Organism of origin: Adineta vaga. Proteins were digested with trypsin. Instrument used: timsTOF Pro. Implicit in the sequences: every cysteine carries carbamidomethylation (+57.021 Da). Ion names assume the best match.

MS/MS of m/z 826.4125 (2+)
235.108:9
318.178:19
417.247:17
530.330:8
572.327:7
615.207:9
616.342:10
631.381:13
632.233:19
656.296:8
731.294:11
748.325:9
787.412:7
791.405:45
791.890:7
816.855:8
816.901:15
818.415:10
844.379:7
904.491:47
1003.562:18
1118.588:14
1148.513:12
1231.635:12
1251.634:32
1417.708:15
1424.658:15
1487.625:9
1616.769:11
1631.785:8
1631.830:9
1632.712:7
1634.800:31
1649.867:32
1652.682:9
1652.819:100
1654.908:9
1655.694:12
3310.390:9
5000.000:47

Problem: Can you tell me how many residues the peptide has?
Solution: 15 residues long.

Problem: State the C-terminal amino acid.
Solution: Lysine, K.

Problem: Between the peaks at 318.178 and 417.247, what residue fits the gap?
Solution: The spacing comes out at 99.069. That corresponds to valine (V), residue mass 99.068.

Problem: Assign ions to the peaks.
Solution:
318.178  y(3) +GNK
417.247  y(4) +V
530.330  y(5) +L
631.381  y(6) +T
791.405  y(7) +C
904.491  y(8) +L
1003.562  y(9) +V
1118.588  y(10) +D
1417.708  y(13) +ANN
235.108  b(2) +AY
748.325  b(7)
632.233  b(6)-NH3
731.294  b(7)-NH3
844.379  b(8)-NH3

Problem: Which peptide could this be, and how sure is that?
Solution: AYANNDVLCTLVGNK
Confidence: secure

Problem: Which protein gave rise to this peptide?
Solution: Ras-related protein Rab-30 (XAT740_LOCUS24979, A0A814Y729, Adineta ricciae), residues 109 to 123; it is shared, with other genes numbering 2.

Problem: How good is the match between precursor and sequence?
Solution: The calculated m/z comes out at 826.4091, for an error of +4.2 ppm.